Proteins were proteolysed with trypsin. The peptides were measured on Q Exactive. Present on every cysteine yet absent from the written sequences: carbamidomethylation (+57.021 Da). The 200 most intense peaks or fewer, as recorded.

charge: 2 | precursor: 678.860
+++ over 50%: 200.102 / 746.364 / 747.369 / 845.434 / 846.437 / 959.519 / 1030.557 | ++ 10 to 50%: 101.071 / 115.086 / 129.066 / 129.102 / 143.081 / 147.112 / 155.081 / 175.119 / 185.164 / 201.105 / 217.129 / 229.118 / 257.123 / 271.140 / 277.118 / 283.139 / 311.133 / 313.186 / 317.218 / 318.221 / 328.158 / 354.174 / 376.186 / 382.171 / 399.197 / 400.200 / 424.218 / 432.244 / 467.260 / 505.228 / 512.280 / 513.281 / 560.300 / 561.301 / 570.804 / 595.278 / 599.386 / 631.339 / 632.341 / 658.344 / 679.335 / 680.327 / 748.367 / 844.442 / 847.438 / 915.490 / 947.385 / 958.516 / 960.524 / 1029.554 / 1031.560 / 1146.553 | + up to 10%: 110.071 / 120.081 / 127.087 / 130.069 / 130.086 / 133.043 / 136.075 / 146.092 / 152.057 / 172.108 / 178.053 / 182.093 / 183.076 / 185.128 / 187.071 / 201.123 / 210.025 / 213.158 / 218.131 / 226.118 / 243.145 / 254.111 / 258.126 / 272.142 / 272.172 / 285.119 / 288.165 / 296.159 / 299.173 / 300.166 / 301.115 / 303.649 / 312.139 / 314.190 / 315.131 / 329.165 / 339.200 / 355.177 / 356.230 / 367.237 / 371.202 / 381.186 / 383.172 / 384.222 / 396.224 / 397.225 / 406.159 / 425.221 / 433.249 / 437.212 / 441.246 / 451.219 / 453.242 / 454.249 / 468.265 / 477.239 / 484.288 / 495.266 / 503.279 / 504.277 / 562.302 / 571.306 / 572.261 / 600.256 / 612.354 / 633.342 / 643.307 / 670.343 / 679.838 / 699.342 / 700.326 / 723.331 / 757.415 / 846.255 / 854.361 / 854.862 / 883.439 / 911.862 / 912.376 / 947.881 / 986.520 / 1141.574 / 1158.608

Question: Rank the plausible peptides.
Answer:
#1 AGAQALVDAGADGIK, probability 99%

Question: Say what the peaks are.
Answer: 101.071 (a2), 129.066 (b2), 129.102 (y1-18), 130.069 (b2 M+1), 130.086 (y1-17), 147.112 (y1), 172.108 (a3), 182.093 (b3-18), 200.102 (b3), 201.105 (b3 M+1), 257.123 (GAQ internal), 271.140 (AQA internal), 272.142 (AQA internal M+1), 300.166 (a4), 301.115 (GADG internal), 311.133 (b4-17), 312.139 (b4-17 M+1), 313.186 (QAL internal), 314.190 (QAL internal M+1), 315.131 (DAGA internal), 317.218 (y3), 318.221 (y3 M+1), 328.158 (b4), 329.165 (b4 M+1), 371.202 (a5), 381.186 (b5-18), 382.171 (b5-17), 383.172 (b5-17 M+1), 384.222 (AQAL internal), 399.197 (b5), 400.200 (b5 M+1), 432.244 (y4), 433.249 (y4 M+1), 484.288 (a6), 503.279 (y5), 512.280 (b6), 560.300 (y6), 631.339 (y7), 670.343 (parent-17^2+), 746.364 (y8), 845.434 (y9), 958.516 (y10), 1029.554 (y11)
Likely interfering peptide: VLCAASVTEGVPR (2+), giving 175.119 (y1), 213.158 (b2), 272.172 (y2), 757.415 (y7), 915.490 (y9), 986.520 (y10), 1146.553 (y11)